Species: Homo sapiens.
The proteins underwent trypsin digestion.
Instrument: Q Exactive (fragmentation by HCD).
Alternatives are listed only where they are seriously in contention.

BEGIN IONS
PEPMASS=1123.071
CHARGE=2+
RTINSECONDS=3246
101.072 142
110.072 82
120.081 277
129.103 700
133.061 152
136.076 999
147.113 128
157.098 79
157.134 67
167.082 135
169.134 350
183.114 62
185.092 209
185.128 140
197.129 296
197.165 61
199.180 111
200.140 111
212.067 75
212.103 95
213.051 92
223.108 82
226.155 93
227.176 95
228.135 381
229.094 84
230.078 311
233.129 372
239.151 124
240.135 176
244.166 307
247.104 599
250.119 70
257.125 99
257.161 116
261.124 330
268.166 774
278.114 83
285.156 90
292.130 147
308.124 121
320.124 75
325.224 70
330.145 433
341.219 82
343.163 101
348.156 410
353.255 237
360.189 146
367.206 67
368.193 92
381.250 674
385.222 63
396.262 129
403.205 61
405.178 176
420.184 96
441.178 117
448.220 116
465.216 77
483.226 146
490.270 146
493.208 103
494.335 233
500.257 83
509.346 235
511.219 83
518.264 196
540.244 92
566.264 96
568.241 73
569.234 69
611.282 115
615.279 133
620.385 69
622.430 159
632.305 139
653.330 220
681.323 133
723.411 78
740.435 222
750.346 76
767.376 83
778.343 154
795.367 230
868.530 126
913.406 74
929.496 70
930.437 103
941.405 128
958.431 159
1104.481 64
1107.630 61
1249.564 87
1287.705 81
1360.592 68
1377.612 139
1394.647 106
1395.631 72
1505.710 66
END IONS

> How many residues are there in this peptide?
Peptide length = 19 residues.

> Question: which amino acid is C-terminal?
It is asparagine (N).

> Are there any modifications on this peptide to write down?
No.

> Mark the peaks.
133.061,y1
247.104,y2
360.189,y3
740.435,y7
868.530,y8
1287.705,y11
261.124,b2
348.156,b3
511.219,b4
568.241,b5
681.323,b6
795.367,b7
958.431,b8
1249.564,b10
1377.612,b11
1505.710,b12
229.094,y2-H2O
230.078,y2-NH3
343.163,y3-NH3
723.411,y7-NH3
330.145,b3-H2O
493.208,b4-H2O
778.343,b7-NH3
941.405,b8-NH3
1360.592,b11-NH3
233.129,a2
483.226,a4
540.244,a5
653.330,a6
767.376,a7
930.437,a8
268.166,int(PVA)
285.156,int(GLN)
308.124,int(SYG)
325.224,int(KPV)
341.219,int(LIN)
381.250,int(PVAL)
385.222,int(QQK)
396.262,int(KPVA)
405.178,int(PSYG)
441.178,int(NYY)
448.220,int(YGLN)
494.335,int(PVALI)
518.264,int(PSYGL)
569.234,int(NYYQ)
632.305,int(PSYGLN)
101.072,immonium Q
136.076,immonium Y

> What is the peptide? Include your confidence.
{"YPSYGLNYYQQKPVALINN": 0.99}

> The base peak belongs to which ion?
Assignment for m/z 136.076: immonium Y, i.e. the immonium ion of tyrosine.

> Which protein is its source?
Kappa-casein (CSN3, P02668, Bos taurus), residues 56 to 74.

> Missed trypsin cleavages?
The peptide contains none.